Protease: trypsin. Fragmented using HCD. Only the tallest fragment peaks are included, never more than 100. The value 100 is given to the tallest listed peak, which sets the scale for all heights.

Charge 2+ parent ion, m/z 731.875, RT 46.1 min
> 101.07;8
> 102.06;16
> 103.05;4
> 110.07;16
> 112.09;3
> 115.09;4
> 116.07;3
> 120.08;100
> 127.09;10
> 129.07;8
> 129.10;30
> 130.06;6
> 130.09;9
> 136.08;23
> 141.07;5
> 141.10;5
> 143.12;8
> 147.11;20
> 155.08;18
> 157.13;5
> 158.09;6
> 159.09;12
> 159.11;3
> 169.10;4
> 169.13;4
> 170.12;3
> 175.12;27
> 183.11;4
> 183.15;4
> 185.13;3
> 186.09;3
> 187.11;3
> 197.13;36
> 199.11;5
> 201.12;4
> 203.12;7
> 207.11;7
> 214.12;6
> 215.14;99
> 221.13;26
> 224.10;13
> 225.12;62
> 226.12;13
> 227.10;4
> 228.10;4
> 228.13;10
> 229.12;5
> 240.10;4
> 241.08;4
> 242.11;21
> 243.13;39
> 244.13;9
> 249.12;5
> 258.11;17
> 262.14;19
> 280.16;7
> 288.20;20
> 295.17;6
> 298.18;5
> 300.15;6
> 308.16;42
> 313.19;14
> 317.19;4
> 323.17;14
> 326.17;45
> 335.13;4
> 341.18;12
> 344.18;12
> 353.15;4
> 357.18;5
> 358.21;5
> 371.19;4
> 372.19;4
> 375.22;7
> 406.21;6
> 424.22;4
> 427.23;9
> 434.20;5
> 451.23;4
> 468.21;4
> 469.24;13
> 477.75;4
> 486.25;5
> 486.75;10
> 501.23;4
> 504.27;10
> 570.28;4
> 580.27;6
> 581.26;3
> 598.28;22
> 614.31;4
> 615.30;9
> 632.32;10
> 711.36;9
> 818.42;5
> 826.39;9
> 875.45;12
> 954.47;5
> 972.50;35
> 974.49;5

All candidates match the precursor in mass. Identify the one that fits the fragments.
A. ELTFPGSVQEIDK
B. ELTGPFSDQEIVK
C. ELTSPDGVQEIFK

Choice A (ELTFPGSVQEIDK).

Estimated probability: 99%
Explained peaks: 101.07 [immonium Q], 102.06 [a1], 120.08 [immonium F], 127.09 [int. PG-CO], 129.10 [y1-H2O], 130.09 [y1-NH3], 147.11 [y1], 155.08 [int. PG], 159.11 [int. SV-CO], 169.10 [int. SV-H2O], 187.11 [int. SV], 201.12 [int. ID-CO], 215.14 [a2], 221.13 [int. TF-CO], 224.10 [int. PGS-H2O], 225.12 [b2-H2O], 228.13 [int. VQ], 229.12 [int. ID], 240.10 [int. QE-H2O], 242.11 [int. PGS], 243.13 [b2], 249.12 [int. TF], 258.11 [int. QE], 262.14 [y2], 326.17 [b3-H2O], 341.18 [int. PGSV], 344.18 [b3], 357.18 [int. VQE], 371.19 [int. QEI], 372.19 [int. GSVQ], 375.22 [y3], 469.24 [int. PGSVQ], 477.75 [y9-H2O^2], 486.25 [y4-H2O], 486.75 [y9^2], 504.27 [y4], 598.28 [int. PGSVQE], 614.31 [y5-H2O], 615.30 [y5-NH3], 632.32 [y5], 818.42 [y7], 875.45 [y8], 972.50 [y9]